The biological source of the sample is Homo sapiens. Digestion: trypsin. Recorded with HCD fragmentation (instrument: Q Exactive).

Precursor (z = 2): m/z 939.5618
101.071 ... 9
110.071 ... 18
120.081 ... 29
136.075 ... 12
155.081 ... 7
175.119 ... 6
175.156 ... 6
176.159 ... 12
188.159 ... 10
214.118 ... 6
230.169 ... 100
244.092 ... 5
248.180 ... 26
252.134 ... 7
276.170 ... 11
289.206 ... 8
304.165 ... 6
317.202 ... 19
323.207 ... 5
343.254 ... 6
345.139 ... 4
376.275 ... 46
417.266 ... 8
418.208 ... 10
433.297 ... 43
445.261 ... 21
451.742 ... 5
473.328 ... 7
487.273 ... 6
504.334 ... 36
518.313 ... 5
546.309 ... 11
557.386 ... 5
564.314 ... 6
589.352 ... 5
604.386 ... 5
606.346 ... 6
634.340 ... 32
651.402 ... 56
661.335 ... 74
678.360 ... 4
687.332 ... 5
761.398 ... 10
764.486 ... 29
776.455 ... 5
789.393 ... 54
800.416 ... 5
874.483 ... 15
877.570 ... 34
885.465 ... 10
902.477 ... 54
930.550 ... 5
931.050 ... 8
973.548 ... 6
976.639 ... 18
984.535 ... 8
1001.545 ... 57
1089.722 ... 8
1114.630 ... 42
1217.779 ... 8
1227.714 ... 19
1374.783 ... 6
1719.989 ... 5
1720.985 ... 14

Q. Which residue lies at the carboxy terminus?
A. Lysine, written K.

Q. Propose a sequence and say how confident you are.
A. (tmt)-SQTDQLVLIFAGK(tmt)
ID confidence: very high, 99%

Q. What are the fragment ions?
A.
101.071,Imm-Q
120.081,Imm-F
230.169,tag ion
244.092,internal DQ
289.206,a1+
317.202,b1+
345.139,internal QTD
376.275,y1+
417.266,a2+
433.297,y2+
445.261,b2+
504.334,y3+
518.313,a3+
546.309,b3+
651.402,y4+
661.335,b4+
761.398,a5+
764.486,y5+
789.393,b5+
874.483,a6+
877.570,y6+
902.477,b6+
930.550,parent-H2O++
931.050,parent-NH3++
973.548,a7+
976.639,y7+
1001.545,b7+
1089.722,y8+
1114.630,b8+
1217.779,y9+
1227.714,b9+
1374.783,b10+

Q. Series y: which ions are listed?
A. y1, y2, y3, y4, y5, y6, y7, y8 and y9.

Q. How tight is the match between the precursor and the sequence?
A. Against the calculated m/z of 939.5587, the error is +3.3 ppm.

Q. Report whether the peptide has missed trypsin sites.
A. None were missed.

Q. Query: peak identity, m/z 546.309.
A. The peak at m/z 546.309 belongs to b3+, i.e. the first 3 residues (SQT), charge 1+.